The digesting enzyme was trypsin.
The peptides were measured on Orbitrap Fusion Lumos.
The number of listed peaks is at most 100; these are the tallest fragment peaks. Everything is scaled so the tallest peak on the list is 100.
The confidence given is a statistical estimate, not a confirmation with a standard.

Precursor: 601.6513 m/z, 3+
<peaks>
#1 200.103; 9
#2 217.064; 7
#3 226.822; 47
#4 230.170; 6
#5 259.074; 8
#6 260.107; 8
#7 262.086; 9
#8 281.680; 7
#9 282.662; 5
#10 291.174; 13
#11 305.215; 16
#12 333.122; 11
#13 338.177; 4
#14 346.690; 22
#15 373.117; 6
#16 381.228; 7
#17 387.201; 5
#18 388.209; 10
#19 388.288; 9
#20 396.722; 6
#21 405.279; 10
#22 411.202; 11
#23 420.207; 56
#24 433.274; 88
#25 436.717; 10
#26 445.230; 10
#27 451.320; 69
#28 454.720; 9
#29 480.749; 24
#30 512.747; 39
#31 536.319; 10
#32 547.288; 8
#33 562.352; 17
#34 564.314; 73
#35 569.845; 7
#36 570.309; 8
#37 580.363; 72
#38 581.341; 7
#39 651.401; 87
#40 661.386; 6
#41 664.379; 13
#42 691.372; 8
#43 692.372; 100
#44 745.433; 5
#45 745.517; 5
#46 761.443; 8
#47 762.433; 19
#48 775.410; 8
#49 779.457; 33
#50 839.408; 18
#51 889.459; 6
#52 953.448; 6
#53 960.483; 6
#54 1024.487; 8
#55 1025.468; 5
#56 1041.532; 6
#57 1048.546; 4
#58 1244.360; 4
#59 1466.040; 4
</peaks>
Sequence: [TMTpro]-QMQM[Oxidation]NAQAEK[TMTpro] [0.99]
Formula: C62[13C]14H129N17[15N]4O24S2 | Intensity explained: 66% | Bond coverage: 9 of 9 | Measured neutral mass: 1801.932 Da | Stretches of unproven order: none
Annotation:
mz,ion
451.320,y1
580.363,y2
651.401,y3
779.457,y4
433.274,b1
564.314,b2
692.372,b3
839.408,b4
953.448,b5
1024.487,b6
562.352,y2-H2O
281.680,y2-H2O++
761.443,y4-H2O
762.433,y4-NH3
381.228,y4-H2O++
547.288,b2-NH3
775.410,b4-CH4SO
889.459,b5-CH4SO
960.483,b6-CH4SO
405.279,a1
536.319,a2
664.379,a3
200.103,internal-AQ
260.107,internal-MQ
262.086,internal-M[Oxidation]N
333.122,internal-M[Oxidation]NA
305.215,cleaved tag